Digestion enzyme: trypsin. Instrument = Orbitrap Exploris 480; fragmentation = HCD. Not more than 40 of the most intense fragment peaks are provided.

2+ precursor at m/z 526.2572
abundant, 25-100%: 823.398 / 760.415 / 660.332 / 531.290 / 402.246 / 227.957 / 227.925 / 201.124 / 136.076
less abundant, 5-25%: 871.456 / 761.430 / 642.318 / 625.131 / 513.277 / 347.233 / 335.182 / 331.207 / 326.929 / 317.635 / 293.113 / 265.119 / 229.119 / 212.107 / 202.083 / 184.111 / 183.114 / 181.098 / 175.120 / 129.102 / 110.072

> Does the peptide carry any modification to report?
No, nothing to report.

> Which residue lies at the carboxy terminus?
Arginine [R].

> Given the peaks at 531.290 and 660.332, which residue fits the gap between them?
Observed 129.042, residue mass 129.043, matched to glutamate (E).

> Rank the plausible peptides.
EVYEEAGVR (almost certain, 99%)

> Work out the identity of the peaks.
136.076  imm Y
823.398  y7
531.290  y5
660.332  y6
201.124  a2
402.246  y4
229.119  b2
265.119  internal-YE-CO
175.120  y1
293.113  internal-YE
642.318  y6-H2O
331.207  y3
513.277  y5-H2O

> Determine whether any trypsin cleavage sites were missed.
Missed cleavages: none.